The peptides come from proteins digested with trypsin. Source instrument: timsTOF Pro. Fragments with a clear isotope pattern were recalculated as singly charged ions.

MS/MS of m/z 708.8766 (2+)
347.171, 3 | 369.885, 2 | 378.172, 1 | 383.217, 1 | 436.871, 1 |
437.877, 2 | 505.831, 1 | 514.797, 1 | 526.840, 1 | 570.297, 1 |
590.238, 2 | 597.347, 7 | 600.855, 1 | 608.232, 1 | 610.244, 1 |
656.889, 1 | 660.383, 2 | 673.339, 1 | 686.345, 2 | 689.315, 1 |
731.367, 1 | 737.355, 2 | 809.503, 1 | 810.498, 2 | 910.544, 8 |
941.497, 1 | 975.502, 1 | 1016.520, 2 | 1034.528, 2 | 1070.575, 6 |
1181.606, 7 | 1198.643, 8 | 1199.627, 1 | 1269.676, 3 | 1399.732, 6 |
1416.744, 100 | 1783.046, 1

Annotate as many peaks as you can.
ion	m/z
y(3)+ +AHR	383.217
y(5)+ +TI	597.347
y(7)+ +VL	809.503
y(8)+ +T	910.544
y(9)+ +C[+57.0215]	1070.575
y(10)+ +Q	1198.643
y(11)+ +A	1269.676
b(3)+ +FAQ	347.171
b(9)+	1034.528
y(10)-NH3+	1181.606
b(5)-H2O+	590.238
b(6)-H2O+	689.315
b(9)-H2O+	1016.520
precursor+	1416.744

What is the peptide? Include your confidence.
FAQC[+57.0215]TVLTIAHR [0.99]

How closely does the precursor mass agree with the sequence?
Theory gives m/z 708.8745; the error is then +3.0 ppm.

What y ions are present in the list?
y3, y5, y7, y8, y9, y10 and y11.